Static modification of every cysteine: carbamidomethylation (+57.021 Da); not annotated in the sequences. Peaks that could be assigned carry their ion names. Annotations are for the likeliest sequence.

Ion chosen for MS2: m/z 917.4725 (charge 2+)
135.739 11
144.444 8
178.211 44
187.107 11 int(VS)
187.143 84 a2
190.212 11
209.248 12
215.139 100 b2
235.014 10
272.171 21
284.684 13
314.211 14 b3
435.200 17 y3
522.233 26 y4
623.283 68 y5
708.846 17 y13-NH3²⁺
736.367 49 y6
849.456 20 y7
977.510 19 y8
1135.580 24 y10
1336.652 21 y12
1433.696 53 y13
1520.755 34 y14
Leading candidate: TLVSPSNSAQIITSCQK
Probability correct: 99%
Lower-ranked matches: none
Formula: C76H132N22O28S | Backbone bonds with an ion: 11 of 16 | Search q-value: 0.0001 | Neutral mass: 1832.930 Da | Order taken from the database: T1-L2, S6-N7, S8-A9, C15-K17

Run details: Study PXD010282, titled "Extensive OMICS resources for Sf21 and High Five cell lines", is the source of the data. Species listed for the study: Spodoptera frugiperda and Trichoplusia ni. The sample: strain: High Five; material: cells; extract: tryptic peptides, high pH reversed-phase prefractionated; method: MaxQuant Andromeda peak list, HCD FTMS. The protein sample was treated with trypsin for digestion. These are deconvoluted peaks, so an ion of higher charge, the precursor included, can appear at its 1+ m/z.